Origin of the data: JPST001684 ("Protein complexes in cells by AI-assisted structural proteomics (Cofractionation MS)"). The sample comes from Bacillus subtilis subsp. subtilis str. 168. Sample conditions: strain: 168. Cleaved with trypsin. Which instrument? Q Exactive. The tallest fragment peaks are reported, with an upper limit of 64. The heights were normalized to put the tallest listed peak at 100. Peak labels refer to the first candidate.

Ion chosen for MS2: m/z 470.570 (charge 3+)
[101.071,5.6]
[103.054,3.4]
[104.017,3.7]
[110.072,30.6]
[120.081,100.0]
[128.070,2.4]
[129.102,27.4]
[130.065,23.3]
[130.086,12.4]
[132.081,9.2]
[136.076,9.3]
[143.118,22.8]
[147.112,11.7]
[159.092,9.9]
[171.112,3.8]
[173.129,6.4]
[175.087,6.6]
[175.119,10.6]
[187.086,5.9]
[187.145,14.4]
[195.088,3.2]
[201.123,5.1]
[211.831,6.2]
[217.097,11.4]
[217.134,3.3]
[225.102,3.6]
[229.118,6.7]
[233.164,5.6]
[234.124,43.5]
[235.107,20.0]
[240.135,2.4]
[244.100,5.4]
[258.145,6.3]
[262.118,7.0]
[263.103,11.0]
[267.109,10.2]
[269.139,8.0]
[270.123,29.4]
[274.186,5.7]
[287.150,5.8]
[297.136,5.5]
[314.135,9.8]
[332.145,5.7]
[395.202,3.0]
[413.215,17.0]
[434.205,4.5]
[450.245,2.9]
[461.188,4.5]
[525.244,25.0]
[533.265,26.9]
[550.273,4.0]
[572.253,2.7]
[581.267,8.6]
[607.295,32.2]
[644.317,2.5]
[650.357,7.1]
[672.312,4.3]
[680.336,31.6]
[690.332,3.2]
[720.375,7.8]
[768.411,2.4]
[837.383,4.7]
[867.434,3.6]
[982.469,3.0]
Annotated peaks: 147.11 is y1, 413.22 is y3, 550.27 is y4, 607.30 is y5, 720.38 is y6, 867.43 is y7, 982.47 is y8, 690.33 is b5, 129.10 is y1-H2O, 130.09 is y1-NH3, 258.15 is y2-H2O, 395.20 is y3-H2O, 297.14 is b2-H2O, 525.24 is b4-H2O, 672.31 is b5-H2O, 101.07 is a1, 287.15 is a2, 332.15 is internal GHH, 461.19 is internal GHHE, 110.07 is imm H, 120.08 is imm F, 159.09 is imm W
First choice: QWIDFIGHHEK
Estimated probability: 99%
Modified residues: none; Elemental formula: C66H92N18O17; Explained intensity: 44%; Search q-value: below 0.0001; Residues whose order the peaks leave open: Q1-I3, H9-E10